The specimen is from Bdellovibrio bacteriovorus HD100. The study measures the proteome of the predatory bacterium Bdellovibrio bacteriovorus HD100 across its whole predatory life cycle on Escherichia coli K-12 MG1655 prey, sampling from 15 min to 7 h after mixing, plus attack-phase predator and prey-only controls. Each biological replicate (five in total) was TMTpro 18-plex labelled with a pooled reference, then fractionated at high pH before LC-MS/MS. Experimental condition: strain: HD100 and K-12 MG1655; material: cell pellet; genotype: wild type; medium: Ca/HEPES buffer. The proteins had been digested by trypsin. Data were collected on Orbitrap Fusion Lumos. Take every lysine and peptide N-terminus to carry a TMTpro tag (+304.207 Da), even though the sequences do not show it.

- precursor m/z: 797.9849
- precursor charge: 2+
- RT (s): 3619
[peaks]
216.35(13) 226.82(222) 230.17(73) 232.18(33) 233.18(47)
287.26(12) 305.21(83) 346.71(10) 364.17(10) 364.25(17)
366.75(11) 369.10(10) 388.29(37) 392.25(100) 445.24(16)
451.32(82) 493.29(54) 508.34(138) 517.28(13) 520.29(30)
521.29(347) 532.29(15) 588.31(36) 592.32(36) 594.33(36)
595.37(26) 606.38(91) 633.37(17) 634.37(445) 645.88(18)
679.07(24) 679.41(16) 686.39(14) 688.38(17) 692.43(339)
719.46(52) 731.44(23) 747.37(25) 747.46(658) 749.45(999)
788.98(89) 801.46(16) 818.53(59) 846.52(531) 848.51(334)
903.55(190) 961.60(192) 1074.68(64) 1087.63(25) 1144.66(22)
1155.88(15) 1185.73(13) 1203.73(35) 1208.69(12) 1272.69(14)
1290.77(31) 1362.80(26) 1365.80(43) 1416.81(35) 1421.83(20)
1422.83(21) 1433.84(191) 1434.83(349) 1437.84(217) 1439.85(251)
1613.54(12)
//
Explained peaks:
- 451.32: y1 +K
- 508.34: y2 +G
- 595.37: y3 +S
- 692.43: y4 +P
- 749.45: y5 +G
- 848.51: y6 +V
- 961.60: y7 +L
- 1074.68: y8 +I
- 1203.73: y9 +E
- 392.25: b1 +S
- 521.29: b2 +E
- 634.37: b3 +I
- 747.46: b4 +L
- 846.52: b5 +V
- 903.55: b6 +G
- 1087.63: b8 +PS
- 1144.66: b9 +G
- 731.44: y5-H2O
- 364.25: a1
- 493.29: a2
- 606.38: a3
- 719.46: a4
- 818.53: a5
- 788.98: precursor-H2O++
- 305.21: tag ion
First choice: SEILVGPSGK
Assignment confidence: confident
Modified residues: only the fixed ones
Chemical formula: C59[13C]14H125N13[15N]4O21
Theoretical neutral mass: 1593.9587 Da
Mass error: -2.2 ppm
Matched intensity: 71%